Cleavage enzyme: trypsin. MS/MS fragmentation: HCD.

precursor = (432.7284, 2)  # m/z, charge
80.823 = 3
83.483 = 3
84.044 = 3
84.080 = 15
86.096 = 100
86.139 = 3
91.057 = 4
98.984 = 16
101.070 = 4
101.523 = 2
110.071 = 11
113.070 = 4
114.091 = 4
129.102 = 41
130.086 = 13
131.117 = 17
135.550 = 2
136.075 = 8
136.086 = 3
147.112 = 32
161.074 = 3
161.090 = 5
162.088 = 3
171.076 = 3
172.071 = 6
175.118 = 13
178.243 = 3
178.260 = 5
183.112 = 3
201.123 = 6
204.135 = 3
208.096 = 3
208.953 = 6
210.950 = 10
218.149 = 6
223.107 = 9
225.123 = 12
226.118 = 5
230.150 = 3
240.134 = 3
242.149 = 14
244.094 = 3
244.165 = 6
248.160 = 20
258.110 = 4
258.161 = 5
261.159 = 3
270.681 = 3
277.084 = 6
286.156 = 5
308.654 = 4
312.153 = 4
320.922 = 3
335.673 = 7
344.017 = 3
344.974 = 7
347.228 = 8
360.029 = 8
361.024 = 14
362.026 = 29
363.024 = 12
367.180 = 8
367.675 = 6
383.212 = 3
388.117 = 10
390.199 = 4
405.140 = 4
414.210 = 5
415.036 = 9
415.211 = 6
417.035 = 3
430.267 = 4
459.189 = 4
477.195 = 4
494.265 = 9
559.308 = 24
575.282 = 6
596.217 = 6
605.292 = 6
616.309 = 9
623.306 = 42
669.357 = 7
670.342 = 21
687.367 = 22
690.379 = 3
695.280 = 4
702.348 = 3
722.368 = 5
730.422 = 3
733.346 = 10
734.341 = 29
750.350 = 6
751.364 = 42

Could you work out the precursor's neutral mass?
M = (m/z − 1.00728) × 2 = 863.442 Da.

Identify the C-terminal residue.
Lysine, K.

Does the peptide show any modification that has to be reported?
Yes, the following: oxidation on M4.

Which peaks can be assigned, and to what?
86.096 (L/I immonium), 623.306 (y5), 751.364 (y6), 129.102 (y1-H2O), 147.112 (y1), 734.341 (y6-NH3), 559.308 (y5-CH4SO), 687.367 (y6-CH4SO), 248.160 (y2), 84.080 (K-NH3 immonium), 242.149 (b2), 130.086 (y1-NH3), 225.123 (b2-NH3), 494.265 (y4), 367.180 (y6-H2O++), 347.228 (y3), 367.675 (y6-NH3++), 201.123 (VT internal), 277.084 (EM[+15.9949] internal), 605.292 (y5-H2O), 430.267 (y4-CH4SO), 405.140 (QEM[+15.9949] internal), 312.153 (y5++), 258.110 (QE internal), 101.070 (Q immonium), 230.150 (y2-H2O), 84.044 (E-H2O immonium), 183.112 (VT-H2O internal)

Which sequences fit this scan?
IQEM[+15.9949]VTK - 99%